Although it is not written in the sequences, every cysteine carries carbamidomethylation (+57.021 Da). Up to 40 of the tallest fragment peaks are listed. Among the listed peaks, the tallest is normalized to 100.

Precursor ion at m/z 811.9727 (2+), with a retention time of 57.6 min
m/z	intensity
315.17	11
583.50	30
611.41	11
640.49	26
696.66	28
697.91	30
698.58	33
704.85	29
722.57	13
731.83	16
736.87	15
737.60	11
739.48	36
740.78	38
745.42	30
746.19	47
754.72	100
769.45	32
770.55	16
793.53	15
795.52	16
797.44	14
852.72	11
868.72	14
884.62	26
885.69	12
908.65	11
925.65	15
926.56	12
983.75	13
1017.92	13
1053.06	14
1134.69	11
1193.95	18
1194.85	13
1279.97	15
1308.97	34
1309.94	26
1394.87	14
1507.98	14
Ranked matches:
1) TNVPDIVSVKLIDLP, probability 0.99
Modifications: none | Formula: C74H127N17O23 | Calculated monoisotopic mass: 1621.9291 Da | Intensity explained: 52% | Bonds covered: 8 of 14 | Protein: D-3-phosphoglycerate dehydrogenase (serA, P35136) | Species: Bacillus subtilis | Cleavage: one end was not made by the enzyme | Order taken from the database: T1-N2, P4-I6, S8-V9, K10-I12
Annotated peaks:
- 315.17: b3
- 640.49: b6
- 697.91: b13^2
- 698.58: y6
- 704.85: y13^2
- 722.57: b7-NH3
- 739.48: b7
- 754.72: b14^2
- 884.62: y8
- 885.69: y8 isotope
- 908.65: b9-NH3
- 925.65: b9
- 983.75: y9
- 1279.97: b12
- 1308.97: y12
- 1309.94: y12 isotope
- 1394.87: b13
- 1507.98: b14

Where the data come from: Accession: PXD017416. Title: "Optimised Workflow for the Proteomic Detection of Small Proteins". The analysed material came from Bacillus subtilis subsp. subtilis str. 168. Recorded for this sample: strain: 168 trp+; material: cells (intracellular proteins); extract: Arg-C digest; method: LTQ Orbitrap Elite, CID. Fragment ions were generated by CID. Fragments were measured at unit resolution, so match them within 0.5 m/z.